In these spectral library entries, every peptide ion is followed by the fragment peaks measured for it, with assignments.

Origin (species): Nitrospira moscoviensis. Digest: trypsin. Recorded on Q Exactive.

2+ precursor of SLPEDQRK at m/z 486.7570
70.066 55 imm(P)
72.473 2
84.081 6 imm(K-NH3)
86.097 14 imm(L/I)
87.055 4
92.017 4
101.071 2 imm(Q)
115.021 7
128.107 2
129.102 8 y1-H2O
130.086 2 y1-NH3
142.031 6
143.015 3
147.112 3 y1
160.042 14
162.037 2
173.128 100 a2
175.118 6
199.107 12 internal PE-CO
201.122 14 b2
202.052 2
213.158 1
227.101 10 internal PE
233.040 1
245.112 2
251.052 1
257.160 1
258.009 3
258.143 3
275.170 2
285.166 1 internal QR
288.997 9
290.994 3
293.061 3
303.177 8
313.646 2
322.652 8
329.168 2 y5-H2O^2+
331.043 1
338.172 2 y5^2+
342.128 9 internal PED
349.019 4
351.016 2
368.688 4
377.693 3 y6-H2O^2+
378.188 5 y6-NH3^2+
386.699 98 y6^2+
414.244 2 y3-NH3
418.201 2
431.270 28 y3
443.241 1 y7^2+
546.297 17 y4
547.239 2
547.313 3
626.283 3 internal PEDQR
644.297 12
657.324 2 y5-H2O
658.316 2 y5-NH3
662.382 3
675.339 19 y5
685.323 1
754.375 2 y6-H2O
755.368 2 y6-NH3
772.390 36 y6
Assignment confidence: good

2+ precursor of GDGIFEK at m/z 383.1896
56.050 5
59.050 3
69.070 3
70.066 27
72.081 13
74.060 3
84.045 4 imm(E-H2O)
84.081 22 imm(K-NH3)
86.097 56 imm(L/I)
88.040 7 imm(D)
98.060 3
101.071 17
102.055 6 imm(E)
110.071 4
112.076 7
112.086 3
120.080 100 imm(F)
126.055 2
127.050 45
129.102 21 y1-H2O
130.086 18 y1-NH3
130.096 3
136.075 5
141.102 4
143.118 14 internal GI-CO
145.060 18 a2
147.112 40 y1
158.092 4
171.113 5 internal GI
172.071 3
173.055 16 b2
175.119 13
177.101 7
183.113 5
201.122 42
205.096 7
221.401 3
229.093 4
229.117 2
230.076 3 b3
240.132 11
247.076 3
249.122 6 internal FE-CO
258.143 15 y2-H2O
269.172 7
274.185 2
276.154 12 y2
277.117 9 internal FE
279.144 4
297.153 20
312.189 2
318.179 5 internal GIF
343.233 3
345.223 3
364.178 4
374.680 3 precursor-NH3^2+
387.270 8
423.221 26 y3
432.253 8
440.285 12
537.334 6
561.298 5
593.321 5 y5
618.316 13
Assignment confidence: good

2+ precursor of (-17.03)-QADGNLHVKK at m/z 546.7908
80.603 2
84.045 3 a1
84.081 16 imm(K-NH3)
86.097 6 imm(L/I)
87.304 2
96.934 2
101.071 3 imm(Q)
110.071 10 imm(H)
112.087 3
117.588 2
129.102 18 y1-H2O
130.086 9 y1-NH3
147.112 12 y1
153.585 2
158.092 5
173.127 3
175.118 16
183.075 3 b2
201.122 4
206.433 2
218.149 3
226.118 3
244.092 4 internal ADG
268.138 3
269.122 3
275.206 5 y2
285.165 2
286.149 5
287.096 3 internal DGN
301.026 3
303.176 100
303.211 5
329.180 3
335.146 8
347.189 3
372.147 3
424.496 2
482.270 15 y9-H2O^2+
509.166 2
511.327 4 y4
529.229 6
529.301 3
653.385 2
719.306 5 b7
836.191 3
Assignment confidence: firm

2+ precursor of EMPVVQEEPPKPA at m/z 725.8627
102.055 4 a1
116.070 2
126.054 2
129.102 13
136.075 4
167.081 17
169.133 54 internal PV-CO
185.091 32
187.107 73 y2
195.112 3 internal PP
197.127 42 internal PV
211.107 2
215.083 2
226.154 39 internal PK
227.101 3 internal EP
228.133 6 internal VQ
233.094 32 a2
241.080 2 internal EE-H2O
243.078 3 b2-H2O
258.107 4 internal QE
259.091 1 internal EE
261.089 11 b2
268.200 4
276.165 2
296.195 14 internal PVV
313.222 2
315.201 4 y3
323.206 100 internal PPK
328.168 2 internal MPV
340.130 9 b3-H2O
356.143 2 internal EEP
357.176 3 internal VQE
358.142 3 b3
369.137 3 internal QEE-H2O
379.233 2
387.149 7 internal QEE
411.203 9
412.253 5 y4
424.253 8 internal PVVQ
425.238 3
439.198 9 b4-H2O
452.248 2 internal EPPK
457.210 3 b4
486.217 3 internal VQEE
509.306 87 y5
538.262 3 b5-H2O
553.296 7 internal PVVQE
566.241 2
595.821 6 y11^2+
620.337 6 y6-H2O
638.349 4 y6
654.340 2
682.336 15 internal PVVQEE
749.374 2 y7-H2O
767.391 5 y7
779.388 6
877.438 4 y8-H2O
878.423 8 y8-NH3
895.446 10 y8
994.514 18 y9
1004.529 2
1093.579 4 y10
1190.635 13 y11
1192.629 2
Assignment confidence: firm